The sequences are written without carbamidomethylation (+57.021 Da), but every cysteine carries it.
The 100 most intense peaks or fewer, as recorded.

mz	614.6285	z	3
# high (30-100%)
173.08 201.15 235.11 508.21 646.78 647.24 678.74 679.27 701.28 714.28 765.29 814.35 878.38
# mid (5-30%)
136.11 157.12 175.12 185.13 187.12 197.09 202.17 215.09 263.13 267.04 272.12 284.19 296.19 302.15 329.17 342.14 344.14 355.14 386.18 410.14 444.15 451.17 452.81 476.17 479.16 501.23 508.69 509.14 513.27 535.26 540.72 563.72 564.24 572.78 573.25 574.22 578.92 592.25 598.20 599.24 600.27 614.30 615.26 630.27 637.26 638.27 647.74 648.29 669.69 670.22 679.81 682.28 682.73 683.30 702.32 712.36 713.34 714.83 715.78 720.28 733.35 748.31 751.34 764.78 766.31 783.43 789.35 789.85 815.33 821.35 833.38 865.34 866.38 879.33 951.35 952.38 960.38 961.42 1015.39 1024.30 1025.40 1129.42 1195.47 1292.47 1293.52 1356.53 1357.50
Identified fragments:
y1 +R: 175.12
y3 +M[Oxidation]E: 451.17
y4 +G: 508.21
y5 +E: 637.26
y6 +Q: 765.29
y7 +I: 878.38
y8 +H: 1015.39
y9 2+ +E: 572.78
y10 2+ +D: 630.27
y11 +P: 1356.53
y11 2+: 678.74
y12 2+ +A: 714.28
y13 2+ +T: 764.78
y14 2+ +L: 821.35
b2 +IS: 201.15
y1-H2O: 157.12
y6-NH3: 748.31
b3-H2O: 296.19
a2: 173.08
y6 13C: 766.31
y7 13C: 879.33
y11 13C: 1357.50
Match: ISLTAPDEHIQEGM[Oxidation]ER
How sure: almost certain, 99%
PTMs: oxidation on M14; Elemental formula: C76H124N22O29S; Mass error: +0.6 ppm; Share of listed intensity explained: 31%; Bond coverage: 13 of 15; From protein: Aminotransferase (Tery_3688, Q10YC5); Position in protein: 397-412; Precursor neutral mass: 1840.864 Da; Order taken from the database: I1-S2, M14-E15

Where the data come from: The analysed material came from Trichodesmium erythraeum IMS101. Protease: trypsin. Measured on Orbitrap Fusion. Fragments were measured at unit resolution, so match them within 0.5 m/z.